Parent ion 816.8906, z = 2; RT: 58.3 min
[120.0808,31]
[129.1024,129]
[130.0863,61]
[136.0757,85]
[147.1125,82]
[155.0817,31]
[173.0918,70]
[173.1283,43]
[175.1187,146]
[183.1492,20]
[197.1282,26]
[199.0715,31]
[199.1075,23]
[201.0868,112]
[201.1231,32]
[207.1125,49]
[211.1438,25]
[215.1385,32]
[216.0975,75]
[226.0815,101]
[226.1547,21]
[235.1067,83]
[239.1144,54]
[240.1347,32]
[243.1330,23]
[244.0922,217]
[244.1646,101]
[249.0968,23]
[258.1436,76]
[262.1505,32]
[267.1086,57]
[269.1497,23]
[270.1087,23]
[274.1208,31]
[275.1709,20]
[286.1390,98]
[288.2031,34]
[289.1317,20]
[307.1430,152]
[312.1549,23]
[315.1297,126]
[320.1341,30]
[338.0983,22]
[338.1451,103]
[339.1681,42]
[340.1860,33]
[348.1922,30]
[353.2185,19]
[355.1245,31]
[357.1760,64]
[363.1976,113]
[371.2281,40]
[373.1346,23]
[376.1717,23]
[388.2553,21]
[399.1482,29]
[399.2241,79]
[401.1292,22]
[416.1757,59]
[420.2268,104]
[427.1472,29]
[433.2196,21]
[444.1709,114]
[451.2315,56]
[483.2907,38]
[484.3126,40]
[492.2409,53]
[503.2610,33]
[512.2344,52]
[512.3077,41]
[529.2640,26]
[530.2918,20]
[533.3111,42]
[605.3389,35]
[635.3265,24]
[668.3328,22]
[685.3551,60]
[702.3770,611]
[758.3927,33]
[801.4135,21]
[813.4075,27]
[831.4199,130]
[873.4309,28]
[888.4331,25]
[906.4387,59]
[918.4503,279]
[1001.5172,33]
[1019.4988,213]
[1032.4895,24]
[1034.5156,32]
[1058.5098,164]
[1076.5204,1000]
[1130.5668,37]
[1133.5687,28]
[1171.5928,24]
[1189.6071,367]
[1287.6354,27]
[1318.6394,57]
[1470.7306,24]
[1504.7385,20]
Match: AENELGTSEPLETSR
Confidence in the match: almost certain
Mods: none
Formula: C66H109N19O29
Calculated monoisotopic mass: 1631.7639 Da
Observed mass: 1631.767 Da
Peaks accounted for: 175.1187 (y1 +R), 262.1505 (y2 +S), 363.1976 (y3 +T), 492.2409 (y4 +E), 702.3770 (y6 +PL), 831.4199 (y7 +E), 918.4503 (y8 +S), 1019.4988 (y9 +T), 1076.5204 (y10 +G), 1189.6071 (y11 +L), 1318.6394 (y12 +E), 201.0868 (b2 +AE), 315.1297 (b3 +N), 444.1709 (b4 +E), 685.3551 (y6-NH3), 813.4075 (y7-H2O), 1058.5098 (y10-H2O), 1171.5928 (y11-H2O), 427.1472 (b4-NH3), 173.0918 (a2), 416.1757 (a4), 183.1492 (internal-PL-CO), 211.1438 (internal-PL), 215.1385 (internal-EL-CO), 216.0975 (internal-EN-CO), 226.0815 (internal-EN-H2O), 243.1330 (internal-EL), 244.0922 (internal-EN), 339.1681 (internal-NEL-H2O), 340.1860 (internal-EPL), 355.1245 (internal-ENE-H2O), 357.1760 (internal-NEL), 373.1346 (internal-ENE)

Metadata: This sample is of Schistosoma mansoni origin. Sample details: material: male posterior third (back end); time: adult, 45 days after mouse infection; sex: male. Digested with trypsin.